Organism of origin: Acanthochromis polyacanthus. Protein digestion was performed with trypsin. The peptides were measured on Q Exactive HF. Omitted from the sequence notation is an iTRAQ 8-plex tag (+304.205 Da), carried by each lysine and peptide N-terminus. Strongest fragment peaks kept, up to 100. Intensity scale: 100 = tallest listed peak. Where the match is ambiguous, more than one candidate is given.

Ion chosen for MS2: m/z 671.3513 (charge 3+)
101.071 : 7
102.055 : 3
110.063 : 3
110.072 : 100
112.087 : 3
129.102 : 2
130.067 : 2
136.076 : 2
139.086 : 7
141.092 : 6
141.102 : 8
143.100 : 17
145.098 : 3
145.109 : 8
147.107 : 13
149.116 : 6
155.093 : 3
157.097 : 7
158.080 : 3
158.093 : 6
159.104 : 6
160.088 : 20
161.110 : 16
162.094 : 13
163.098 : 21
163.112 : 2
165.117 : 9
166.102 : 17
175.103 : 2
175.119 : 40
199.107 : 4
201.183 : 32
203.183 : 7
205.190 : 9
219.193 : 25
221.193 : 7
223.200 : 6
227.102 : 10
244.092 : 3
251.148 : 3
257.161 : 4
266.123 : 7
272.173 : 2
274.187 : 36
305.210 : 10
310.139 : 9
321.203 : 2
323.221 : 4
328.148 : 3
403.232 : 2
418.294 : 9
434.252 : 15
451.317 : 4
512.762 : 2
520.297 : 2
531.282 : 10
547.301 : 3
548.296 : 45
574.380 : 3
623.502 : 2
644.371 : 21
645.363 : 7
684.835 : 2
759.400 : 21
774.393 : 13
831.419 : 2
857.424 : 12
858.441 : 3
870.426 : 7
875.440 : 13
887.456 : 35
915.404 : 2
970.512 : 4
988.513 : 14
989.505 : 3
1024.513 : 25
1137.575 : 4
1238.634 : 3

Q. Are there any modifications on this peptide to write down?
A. Nope.

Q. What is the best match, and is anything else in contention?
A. ENPETLHQDIQEVR
P(correct): 99%

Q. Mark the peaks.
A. 101.071 -> immonium Q | 102.055 -> immonium E | 110.072 -> immonium H | 112.087 -> immonium R-17 | 158.093 -> y1-17 | 175.119 -> y1 | 199.107 -> int(PE-28) | 227.102 -> int(PE) | 244.092 -> int(QD) | 251.148 -> int(LH) | 257.161 -> y2-17 | 266.123 -> int(HQ) | 274.187 -> y2 | 305.210 -> cleaved tag | 310.139 -> int(PET-18) | 328.148 -> int(PET) | 403.232 -> y3 | 434.252 -> b1 | 512.762 -> y8^2 | 520.297 -> a2 | 531.282 -> y4 | 548.296 -> b2 | 644.371 -> y5 | 684.835 -> b9^2 | 759.400 -> y6 | 774.393 -> b4 | 857.424 -> b5-18 | 870.426 -> y7-17 | 875.440 -> b5 | 887.456 -> y7 | 970.512 -> b6-18 | 988.513 -> b6 | 1024.513 -> y8 | 1238.634 -> y10

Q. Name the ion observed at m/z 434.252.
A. At m/z 434.252 the ion is b1, which denotes the first residue (E), charge 1+.

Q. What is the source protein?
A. Clavesin-2 (A0A3Q1FCB2), residues 22 to 35.